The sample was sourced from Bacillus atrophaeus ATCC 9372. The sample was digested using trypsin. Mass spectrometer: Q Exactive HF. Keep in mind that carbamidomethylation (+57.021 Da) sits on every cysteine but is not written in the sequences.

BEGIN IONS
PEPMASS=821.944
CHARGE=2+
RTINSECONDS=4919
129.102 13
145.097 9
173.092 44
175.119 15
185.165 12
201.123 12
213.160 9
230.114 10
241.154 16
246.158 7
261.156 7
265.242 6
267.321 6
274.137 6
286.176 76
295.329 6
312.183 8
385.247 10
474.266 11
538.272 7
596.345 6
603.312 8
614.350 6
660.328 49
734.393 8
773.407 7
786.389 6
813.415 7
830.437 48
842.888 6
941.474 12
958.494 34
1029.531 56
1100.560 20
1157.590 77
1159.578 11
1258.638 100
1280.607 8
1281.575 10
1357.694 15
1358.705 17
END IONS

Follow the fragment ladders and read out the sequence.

Precursor record: m/z 821.944 | charge 2+ | neutral mass 1641.873 Da.

Here is the y series, read from the C-terminus and starting from water plus a proton (19.018):
y1 175.119: +156.101 = R
y2 246.158: +71.039 = A
y4 474.266: +228.108 = possibly D + L/I, or E + V, or M + P (order not shown)
y5 603.312: +129.046 = E
y6 660.328: +57.016 = G
y7 773.407: +113.079 = L/I
y8 830.437: +57.030 = G
y9 958.494: +128.057 = Q
y10 1029.531: +71.037 = A
y11 1100.560: +71.029 = A
y12 1157.590: +57.030 = G
y13 1258.638: +101.048 = T
y14 1357.694: +99.056 = V
Last y ion to whole peptide (MH+): 285.19 = an unread stretch

The b ladder begins at 1.007 (a proton) and is read from the N-terminus:
b2 173.092: +172.085 = possibly A + T (order not shown)
b3 286.176: +113.084 = L/I
b4 385.247: +99.071 = V
b? 614.350: +229.103 = possibly Q + T (order not shown)

From these steps alone: <172.085>LVTGAAQGLGE<228.108>AR. L is written for L/I.

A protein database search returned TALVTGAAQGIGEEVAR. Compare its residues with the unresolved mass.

- TA: calculated 172.085, observed 172.085
- EV: calculated 228.111, observed 228.108
Whole peptide: calculated 1641.869 Da, measured 1641.873.

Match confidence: almost certain, 99%
Peak assignments: a2 at 145.097, b2 at 173.092, y1 at 175.119, internal LV-CO at 185.165, internal VT at 201.123, internal LV at 213.160, internal TGA at 230.114, y2 at 246.158, b3 at 286.176, b4 at 385.247, y4 at 474.266, b7-H2O at 596.345, y5 at 603.312, b7 at 614.350, y6 at 660.328, y7 at 773.407, y8 at 830.437, y9-NH3 at 941.474, y9 at 958.494, y10 at 1029.531, y11 at 1100.560, y12 at 1157.590, y13 at 1258.638, y14 at 1357.694, y14 iso1 at 1358.705